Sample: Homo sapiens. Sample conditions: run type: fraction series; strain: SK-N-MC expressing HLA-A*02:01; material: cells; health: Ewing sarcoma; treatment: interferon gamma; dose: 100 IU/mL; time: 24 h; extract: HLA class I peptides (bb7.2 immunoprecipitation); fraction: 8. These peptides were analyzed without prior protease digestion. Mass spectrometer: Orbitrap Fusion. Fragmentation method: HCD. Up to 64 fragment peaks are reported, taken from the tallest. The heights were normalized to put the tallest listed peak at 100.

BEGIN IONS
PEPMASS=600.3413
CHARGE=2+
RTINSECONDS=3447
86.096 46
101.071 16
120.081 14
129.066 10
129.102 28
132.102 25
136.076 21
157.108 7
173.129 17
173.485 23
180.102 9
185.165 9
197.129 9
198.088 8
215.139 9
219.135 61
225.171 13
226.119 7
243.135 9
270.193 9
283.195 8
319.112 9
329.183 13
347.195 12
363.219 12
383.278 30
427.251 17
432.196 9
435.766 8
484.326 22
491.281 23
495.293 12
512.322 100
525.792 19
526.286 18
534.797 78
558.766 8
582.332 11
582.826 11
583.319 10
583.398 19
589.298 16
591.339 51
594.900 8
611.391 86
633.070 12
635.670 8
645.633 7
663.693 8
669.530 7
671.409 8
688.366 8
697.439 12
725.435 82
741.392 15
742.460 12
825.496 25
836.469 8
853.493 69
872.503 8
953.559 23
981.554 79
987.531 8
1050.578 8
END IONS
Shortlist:
1. RLLEVNQQSL, very high
Modifications: none | Chemical formula: C51H90N16O17 | Calculated monoisotopic mass: 1198.6670 Da | Matched intensity: 74% | Bond coverage: 8 of 9 | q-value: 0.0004 | From protein: Protein scribble homolog (SCRIB, Q14160) | Position in protein: 1156-1165 | Species: Homo sapiens | Measured neutral mass: 1198.668 Da | Stretches of unproven order: R1-L2
Fragment assignments:
* 86.096 = Imm-L/I
* 101.071 = Imm-Q
* 132.102 = y1
* 215.139 = internal-LE-CO
* 219.135 = y2
* 243.135 = internal-LE
* 270.193 = b2
* 329.183 = y3-H2O
* 347.195 = y3
* 363.219 = b6 2+
* 383.278 = b3
* 427.251 = b7 2+
* 484.326 = a4
* 491.281 = b8 2+
* 495.293 = b4-NH3
* 512.322 = b4
* 525.792 = b9-H2O 2+
* 526.286 = b9-NH3 2+
* 534.797 = b9 2+
* 583.398 = a5
* 589.298 = y5
* 591.339 = precursor-H2O 2+
* 611.391 = b5
* 688.366 = y6
* 697.439 = a6
* 725.435 = b6
* 825.496 = a7
* 836.469 = b7-NH3
* 853.493 = b7
* 953.559 = a8
* 981.554 = b8
* 1050.578 = b9-H2O